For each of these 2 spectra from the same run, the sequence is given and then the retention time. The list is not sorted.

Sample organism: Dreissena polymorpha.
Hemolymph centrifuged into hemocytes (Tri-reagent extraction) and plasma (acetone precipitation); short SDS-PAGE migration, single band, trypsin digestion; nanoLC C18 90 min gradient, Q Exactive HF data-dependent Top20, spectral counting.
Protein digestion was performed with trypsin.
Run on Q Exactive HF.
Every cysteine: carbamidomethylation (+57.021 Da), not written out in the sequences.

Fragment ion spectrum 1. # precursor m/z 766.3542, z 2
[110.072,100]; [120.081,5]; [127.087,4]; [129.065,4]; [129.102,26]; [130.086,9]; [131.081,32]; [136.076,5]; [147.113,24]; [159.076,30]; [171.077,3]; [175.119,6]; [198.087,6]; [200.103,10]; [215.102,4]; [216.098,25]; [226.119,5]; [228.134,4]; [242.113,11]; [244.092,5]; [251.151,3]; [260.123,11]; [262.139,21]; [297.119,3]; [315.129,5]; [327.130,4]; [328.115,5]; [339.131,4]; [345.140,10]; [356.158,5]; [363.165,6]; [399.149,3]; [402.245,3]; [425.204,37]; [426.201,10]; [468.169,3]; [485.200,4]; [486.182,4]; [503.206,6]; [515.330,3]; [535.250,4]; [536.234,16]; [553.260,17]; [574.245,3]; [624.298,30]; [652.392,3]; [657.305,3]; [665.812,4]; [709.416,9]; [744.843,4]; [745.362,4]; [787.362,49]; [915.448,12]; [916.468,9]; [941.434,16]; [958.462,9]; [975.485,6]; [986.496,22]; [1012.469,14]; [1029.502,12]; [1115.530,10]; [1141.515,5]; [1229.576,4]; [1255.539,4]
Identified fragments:
147.113 → y1+ +K
262.139 → y2+ +D
425.204 → y3+ +Y
553.260 → y4+ +Q
624.298 → y5+ +A
787.362 → y6+ +Y
958.462 → y7+ +K[+43.0058]
1029.502 → y8+ +A
159.076 → b2+ +SA
260.123 → b3+ +T
503.206 → b5+ +NE
574.245 → b6+ +A
129.102 → y1-H2O+
130.086 → y1-NH3+
535.250 → y4-H2O+
536.234 → y4-NH3+
941.434 → y7-NH3+
1012.469 → y8-NH3+
1141.515 → y9-NH3+
242.113 → b3-H2O+
356.158 → b4-H2O+
485.200 → b5-H2O+
486.182 → b5-NH3+
131.081 → a2+
198.087 → internal TN-H2O
200.103 → internal AQ
216.098 → internal TN
244.092 → internal NE
297.119 → internal NEA-H2O
315.129 → internal NEA
327.130 → internal TNE-H2O
345.140 → internal TNE
363.165 → internal YAQ
136.076 → immonium Y
Interpretation: SATNEAK[+43.0058]YAQYDK, probable, 90%
Retention time: 32.4 min

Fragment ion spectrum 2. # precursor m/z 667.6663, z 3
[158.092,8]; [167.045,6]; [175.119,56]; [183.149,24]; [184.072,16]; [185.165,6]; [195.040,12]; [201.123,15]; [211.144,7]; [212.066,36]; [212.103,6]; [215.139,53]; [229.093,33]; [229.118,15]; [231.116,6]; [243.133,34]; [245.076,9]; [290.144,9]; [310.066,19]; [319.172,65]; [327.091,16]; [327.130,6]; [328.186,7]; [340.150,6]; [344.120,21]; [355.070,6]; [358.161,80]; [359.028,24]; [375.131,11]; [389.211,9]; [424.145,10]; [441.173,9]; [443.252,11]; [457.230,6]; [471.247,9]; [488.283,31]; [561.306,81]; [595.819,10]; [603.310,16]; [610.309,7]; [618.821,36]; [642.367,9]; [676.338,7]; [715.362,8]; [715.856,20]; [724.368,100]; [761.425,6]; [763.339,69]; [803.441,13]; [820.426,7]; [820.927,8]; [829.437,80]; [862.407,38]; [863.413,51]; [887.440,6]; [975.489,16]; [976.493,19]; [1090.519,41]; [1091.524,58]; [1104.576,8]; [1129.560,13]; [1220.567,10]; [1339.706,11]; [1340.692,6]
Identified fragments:
175.119 → y1+ +R
319.172 → y3+ +SG
561.306 → y10++
618.821 → y11++ +N[+0.9840]
724.368 → y13++ +PN
829.437 → y15++ +PI
229.093 → b2+ +NN
344.120 → b3+ +D
441.173 → b4+ +P
158.092 → y1-NH3+
1104.576 → y10-NH3+
610.309 → y11-NH3++
715.362 → y13-H2O++
715.856 → y13-NH3++
820.426 → y15-H2O++
820.927 → y15-NH3++
212.066 → b2-NH3+
327.091 → b3-NH3+
424.145 → b4-NH3+
183.149 → internal PI-CO
201.123 → internal LD-CO
211.144 → internal PI
212.103 → internal PN
215.139 → internal TI
229.118 → internal LD
327.130 → internal NDP
443.252 → internal TILD
Interpretation: NNDPIPNN[+0.9840]GRFTILDSGR, confident, 98%
Retention time: 64.7 min